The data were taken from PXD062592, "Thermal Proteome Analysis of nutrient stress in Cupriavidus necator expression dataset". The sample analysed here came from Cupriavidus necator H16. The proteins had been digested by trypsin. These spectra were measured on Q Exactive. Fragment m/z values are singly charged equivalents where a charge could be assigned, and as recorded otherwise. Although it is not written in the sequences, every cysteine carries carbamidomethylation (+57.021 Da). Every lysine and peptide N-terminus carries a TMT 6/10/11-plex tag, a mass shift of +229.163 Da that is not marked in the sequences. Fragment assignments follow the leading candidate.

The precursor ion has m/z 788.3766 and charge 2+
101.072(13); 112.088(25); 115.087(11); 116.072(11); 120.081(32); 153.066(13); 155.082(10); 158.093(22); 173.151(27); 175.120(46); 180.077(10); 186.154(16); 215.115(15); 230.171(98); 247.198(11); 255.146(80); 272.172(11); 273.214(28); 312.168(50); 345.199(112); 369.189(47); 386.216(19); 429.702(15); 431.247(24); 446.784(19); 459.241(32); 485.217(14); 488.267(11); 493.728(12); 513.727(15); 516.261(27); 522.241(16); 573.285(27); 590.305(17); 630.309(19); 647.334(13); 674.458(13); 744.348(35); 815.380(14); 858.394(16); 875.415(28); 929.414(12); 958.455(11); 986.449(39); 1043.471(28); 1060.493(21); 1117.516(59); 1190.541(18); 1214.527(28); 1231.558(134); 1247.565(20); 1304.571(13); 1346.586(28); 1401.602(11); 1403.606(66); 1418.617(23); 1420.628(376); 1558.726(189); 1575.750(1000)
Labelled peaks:
mz,ion
175.120,y1
272.172,y2
386.216,y4
590.305,y6
1060.493,y11
1117.516,y12
1231.558,y13
345.199,b1
459.241,b2
516.261,b3
573.285,b4
630.309,b5
744.348,b6
858.394,b7
986.449,b8
1043.471,b9
1190.541,b10
1247.565,b11
158.093,y1-NH3
255.146,y2-NH3
312.168,y3-NH3
369.189,y4-NH3
815.380,y8-NH3
493.728,y10-NH3++
522.241,y11-NH3++
1214.527,y13-NH3
431.247,a2
488.267,a3
958.455,a8
1575.750,precursor
101.072,Q immonium
112.088,R-NH3 immonium
120.081,F immonium
230.171,intact tag
Ranked matches:
1) DNGGGNNQGFGGPR 99%
Modifications: only the fixed ones | Error: -0.1 ppm | Bond coverage: 13 of 13 | Protein match: Protein HflK (hflC2, Q0K969) | Position in protein: 90-103 | Taxon: Cupriavidus necator | Residues the ladder does not order: none